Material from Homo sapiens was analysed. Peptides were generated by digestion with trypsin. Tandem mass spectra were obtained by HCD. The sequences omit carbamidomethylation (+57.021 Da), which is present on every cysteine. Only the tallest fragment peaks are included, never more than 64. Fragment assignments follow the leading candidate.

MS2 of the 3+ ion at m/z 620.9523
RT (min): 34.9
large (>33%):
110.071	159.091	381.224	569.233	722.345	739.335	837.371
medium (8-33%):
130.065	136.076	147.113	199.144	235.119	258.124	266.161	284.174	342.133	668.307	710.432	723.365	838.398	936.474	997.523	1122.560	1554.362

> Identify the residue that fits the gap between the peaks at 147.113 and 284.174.
Gap of 137.061 observed, consistent with residue mass 137.059 for histidine (H).

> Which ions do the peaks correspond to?
y1 147.113, y2 284.174, y3 381.224, y6 722.345, y7 837.371, b4 569.233, b5 668.307, b6 739.335, y2-H2O 266.161, internal-PH 235.119, internal-AW 258.124, internal-DPE 342.133, imm(H) 110.071, imm(W) 159.091

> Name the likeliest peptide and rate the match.
HM(ox)FHVAWVDPEDPHK [confident]

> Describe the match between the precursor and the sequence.
That is an error of -3.4 ppm, since the calculated m/z is 620.9544.